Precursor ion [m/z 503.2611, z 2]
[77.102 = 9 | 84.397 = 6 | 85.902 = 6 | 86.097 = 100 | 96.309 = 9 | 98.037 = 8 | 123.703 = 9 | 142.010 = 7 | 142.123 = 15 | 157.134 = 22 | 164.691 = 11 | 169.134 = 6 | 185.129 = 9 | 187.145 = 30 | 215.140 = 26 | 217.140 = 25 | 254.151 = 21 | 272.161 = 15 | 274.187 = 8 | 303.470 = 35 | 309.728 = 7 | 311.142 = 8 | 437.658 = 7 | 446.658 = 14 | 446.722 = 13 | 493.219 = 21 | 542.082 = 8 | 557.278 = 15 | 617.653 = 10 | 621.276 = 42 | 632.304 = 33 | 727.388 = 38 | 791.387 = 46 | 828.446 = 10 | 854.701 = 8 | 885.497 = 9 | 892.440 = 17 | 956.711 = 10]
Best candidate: ITGIQNM[Oxidation]GR
Chance of being right: 99%
Other contenders: none found
Modified residues: oxidation on M7 | Theoretical neutral mass: 1004.5073 Da | Explained intensity: 56% | Backbone bonds with an ion: 5 of 8 | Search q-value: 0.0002 | Protein's organism: Drosophila melanogaster | Residues whose order the peaks leave open: N6-R9
Annotated peaks: 86.097 [imm(L/I)], 187.145 [a2], 215.140 [b2], 254.151 [b3-H2O], 272.161 [b3], 311.142 [y5^2+], 446.722 [y8^2+], 493.219 [y4], 557.278 [y5-CH4SO], 621.276 [y5], 727.388 [y7-CH4SO], 791.387 [y7], 892.440 [y8]

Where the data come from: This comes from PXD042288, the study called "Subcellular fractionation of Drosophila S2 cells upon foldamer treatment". In terms of species, the sample is from Drosophila melanogaster. Sample details: material: cultured cells; medium: Schneider's Drosophila medium; time: 48 h. Peptides were produced with trypsin as the protease. Instrument: Q Exactive HF, HCD.